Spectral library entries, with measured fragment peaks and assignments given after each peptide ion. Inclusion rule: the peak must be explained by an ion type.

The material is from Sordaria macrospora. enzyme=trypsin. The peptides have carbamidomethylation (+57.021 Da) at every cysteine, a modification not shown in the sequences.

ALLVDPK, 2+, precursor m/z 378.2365
mz:72.081 int:13 V immonium
mz:84.081 int:10 K-NH3 immonium
mz:86.097 int:69 L/I immonium
mz:129.102 int:17 y1-H2O+
mz:130.086 int:6 y1-NH3+
mz:147.113 int:14 y1+
mz:157.133 int:77 a2+
mz:185.128 int:29 b2+
mz:185.165 int:5 internal LV-CO
mz:199.180 int:5 internal LL-CO
mz:213.161 int:4 internal LV
mz:226.155 int:10 y2-H2O+
mz:227.175 int:3 internal LL
mz:244.165 int:100 y2+
mz:298.212 int:4 b3+
mz:328.186 int:10 internal LVD
mz:359.192 int:6 y3+
mz:458.264 int:8 y4+
mz:571.344 int:21 y5+
Posterior probability: 0.99